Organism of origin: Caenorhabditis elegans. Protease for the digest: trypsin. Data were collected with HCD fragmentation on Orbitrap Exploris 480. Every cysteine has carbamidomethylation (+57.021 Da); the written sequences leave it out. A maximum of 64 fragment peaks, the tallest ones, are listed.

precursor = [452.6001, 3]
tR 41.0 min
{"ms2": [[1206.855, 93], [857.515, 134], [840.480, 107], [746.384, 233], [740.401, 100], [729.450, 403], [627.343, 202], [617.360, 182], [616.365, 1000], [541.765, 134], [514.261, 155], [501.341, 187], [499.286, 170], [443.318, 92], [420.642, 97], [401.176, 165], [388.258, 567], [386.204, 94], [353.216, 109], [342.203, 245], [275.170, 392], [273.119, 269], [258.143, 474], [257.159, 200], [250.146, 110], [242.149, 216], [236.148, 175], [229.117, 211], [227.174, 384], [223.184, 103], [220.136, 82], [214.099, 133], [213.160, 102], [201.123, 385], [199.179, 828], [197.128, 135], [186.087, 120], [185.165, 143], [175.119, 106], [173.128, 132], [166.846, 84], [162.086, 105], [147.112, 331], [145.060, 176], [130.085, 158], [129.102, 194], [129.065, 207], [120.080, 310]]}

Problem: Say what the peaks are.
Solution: 129.102: y1-H2O, 130.085: y1-NH3, 145.060: int. SG, 147.112: y1, 173.128: int. IS-CO, 186.087: int. GQ, 199.179: a2, 201.123: int. IS, 227.174: b2, 229.117: int. ID, 242.149: int. QI, 257.159: y2-H2O, 258.143: y2-NH3, 273.119: int. SGQ, 275.170: y2, 342.203: int. IDI, 353.216: b4-H2O, 386.204: int. ISGQ, 388.258: y3, 401.176: int. SGQQ, 499.286: b5, 501.341: y4, 616.365: y5, 627.343: b6, 729.450: y6, 840.480: y7-NH3, 857.515: y7

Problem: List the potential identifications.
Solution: LISGQQIDILQK
Probability correct: 0.99

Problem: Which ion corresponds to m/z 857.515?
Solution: mz=857.515; ion=y7; description=the last 7 residues (QIDILQK), charge 1+

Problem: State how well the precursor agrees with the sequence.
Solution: The expected m/z is 452.6013, making the error -2.6 ppm.

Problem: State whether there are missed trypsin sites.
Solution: The peptide contains none.